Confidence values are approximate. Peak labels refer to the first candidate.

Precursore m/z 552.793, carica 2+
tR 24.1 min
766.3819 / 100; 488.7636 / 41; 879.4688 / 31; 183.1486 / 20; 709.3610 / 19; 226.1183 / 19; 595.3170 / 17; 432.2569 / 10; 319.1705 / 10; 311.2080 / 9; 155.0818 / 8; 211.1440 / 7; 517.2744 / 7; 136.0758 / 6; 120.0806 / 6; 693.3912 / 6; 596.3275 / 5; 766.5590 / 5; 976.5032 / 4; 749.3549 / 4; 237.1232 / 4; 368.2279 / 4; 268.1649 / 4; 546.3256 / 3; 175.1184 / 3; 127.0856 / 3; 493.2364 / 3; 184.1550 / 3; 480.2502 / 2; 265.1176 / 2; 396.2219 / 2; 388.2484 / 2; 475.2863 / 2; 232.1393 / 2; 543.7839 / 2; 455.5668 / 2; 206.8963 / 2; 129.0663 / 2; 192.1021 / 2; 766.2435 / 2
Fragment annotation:
- GP-CO internal, 127.0856
- b2, 129.0663
- immonium Y, 136.0758
- GP internal, 155.0818
- y1, 175.1184
- PL-CO internal, 183.1486
- PL internal, 211.1440
- b3, 226.1183
- y2, 232.1393
- GPL internal, 268.1649
- y3, 319.1705
- a5, 368.2279
- b5, 396.2219
- y4, 432.2569
- y9-NH3^2, 480.2502
- y9^2, 488.7636
- b6-NH3, 493.2364
- y10^2, 517.2744
- parent-H2O^2, 543.7839
- y5, 595.3170
- y6, 709.3610
- y7-NH3, 749.3549
- y7, 766.3819
- y8, 879.4688
Shortlist:
- AGPLGNYLSGR | 99%
Chemical formula: C48H77N15O15 | Theoretical neutral mass: 1103.5724 Da | Cleavages seen: 10 of 10 | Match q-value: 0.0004 | Neutral mass: 1103.571 Da | Order not fixed by the main ion series: none

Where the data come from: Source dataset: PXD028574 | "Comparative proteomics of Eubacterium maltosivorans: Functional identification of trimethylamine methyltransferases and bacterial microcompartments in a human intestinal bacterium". In terms of species, the sample is from Eubacterium maltosivorans. Experimental condition: material: cells; medium: basal medium with 2.5 g/L peptone and 2.5 g/L yeast extract; treatment: betaine; dose: 20 mM; time: late exponential phase. Protein cleavage by trypsin. The mass spectrometer used was Orbitrap Exploris 480, with HCD as the fragmentation method.